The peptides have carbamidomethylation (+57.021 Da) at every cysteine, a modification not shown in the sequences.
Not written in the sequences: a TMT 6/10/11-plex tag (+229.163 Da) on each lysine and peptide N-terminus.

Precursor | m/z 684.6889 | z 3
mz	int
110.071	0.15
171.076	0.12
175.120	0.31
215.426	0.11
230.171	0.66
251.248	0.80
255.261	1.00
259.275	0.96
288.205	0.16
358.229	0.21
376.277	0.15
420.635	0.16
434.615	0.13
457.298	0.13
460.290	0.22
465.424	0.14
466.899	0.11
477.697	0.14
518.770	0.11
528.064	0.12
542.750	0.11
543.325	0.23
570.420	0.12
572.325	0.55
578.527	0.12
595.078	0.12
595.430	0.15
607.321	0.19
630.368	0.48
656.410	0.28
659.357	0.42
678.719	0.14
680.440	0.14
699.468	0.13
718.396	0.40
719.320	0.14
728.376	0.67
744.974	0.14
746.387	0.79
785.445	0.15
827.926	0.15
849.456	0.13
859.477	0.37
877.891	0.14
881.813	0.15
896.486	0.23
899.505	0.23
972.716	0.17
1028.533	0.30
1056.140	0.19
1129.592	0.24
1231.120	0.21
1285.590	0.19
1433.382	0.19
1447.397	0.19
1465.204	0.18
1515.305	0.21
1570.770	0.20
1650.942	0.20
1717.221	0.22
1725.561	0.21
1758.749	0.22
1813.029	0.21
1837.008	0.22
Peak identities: 175.120: y1+; 460.290: y4+; 607.321: y5+; 849.456: y7+; 358.229: b1+; 457.298: b2+; 572.325: b3+; 659.357: b4+; 746.387: b5+; 859.477: b6+; 543.325: y5-CH4SO+; 656.410: y6-CH4SO+; 1028.533: y9-CH4SO+; 1129.592: y10-CH4SO+; 728.376: b5-H2O+; 718.396: a5+; 230.171: tag ion
Peptide: QVDSSLTDQEIM(ox)TLAR, 0.99
Intensity explained: 37% | Bonds covered: 10 of 15 | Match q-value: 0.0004 | Residues whose order the peaks leave open: T7-Q9, E10-I11, T13-A15

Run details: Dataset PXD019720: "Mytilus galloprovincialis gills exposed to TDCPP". The material is from Mytilus galloprovincialis. Recorded for this sample: run type: fraction series; material: gills; mixed conditions: control, solvent control (acetone) and TDCPP 10 µg/L at 7 and 28 days; extract: high pH reversed-phase peptide fraction; fraction: fraction 3. The protease here was trypsin. MS used: LTQ Orbitrap Elite.